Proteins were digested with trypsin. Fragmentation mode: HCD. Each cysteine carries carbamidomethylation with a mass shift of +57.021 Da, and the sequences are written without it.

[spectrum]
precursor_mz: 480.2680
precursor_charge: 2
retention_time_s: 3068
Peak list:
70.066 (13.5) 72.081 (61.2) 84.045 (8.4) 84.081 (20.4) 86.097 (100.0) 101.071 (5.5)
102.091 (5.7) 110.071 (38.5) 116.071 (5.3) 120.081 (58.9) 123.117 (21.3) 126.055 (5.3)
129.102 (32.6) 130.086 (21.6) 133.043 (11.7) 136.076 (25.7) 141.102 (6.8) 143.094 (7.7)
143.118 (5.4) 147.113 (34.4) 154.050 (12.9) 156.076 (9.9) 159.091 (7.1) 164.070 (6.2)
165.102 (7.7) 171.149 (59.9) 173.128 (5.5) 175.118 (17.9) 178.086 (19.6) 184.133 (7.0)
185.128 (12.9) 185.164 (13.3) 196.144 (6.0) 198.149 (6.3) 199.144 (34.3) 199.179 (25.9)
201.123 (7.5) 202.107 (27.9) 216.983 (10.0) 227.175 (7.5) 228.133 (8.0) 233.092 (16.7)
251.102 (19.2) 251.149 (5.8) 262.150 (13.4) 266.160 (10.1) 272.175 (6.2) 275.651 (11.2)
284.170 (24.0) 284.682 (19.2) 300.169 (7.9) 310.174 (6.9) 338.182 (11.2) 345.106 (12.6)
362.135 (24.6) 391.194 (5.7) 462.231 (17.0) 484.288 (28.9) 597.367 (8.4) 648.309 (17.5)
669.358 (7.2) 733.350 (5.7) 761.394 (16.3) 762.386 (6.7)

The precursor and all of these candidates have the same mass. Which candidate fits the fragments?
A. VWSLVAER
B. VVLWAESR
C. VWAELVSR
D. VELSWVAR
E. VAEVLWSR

Answer: B
Number of matched b and y ions: 1 for A, 7 for B, 2 for C, 2 for D and 2 for E.

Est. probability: 0.99
Identified fragments:
imm(V) 72.08
imm(E-H2O) 84.05
imm(L/I) 86.10
imm(W) 159.09
a2 171.15
y1 175.12
b2 199.14
y2 262.15
y3 391.19
y4 462.23
y5 648.31
y6 761.39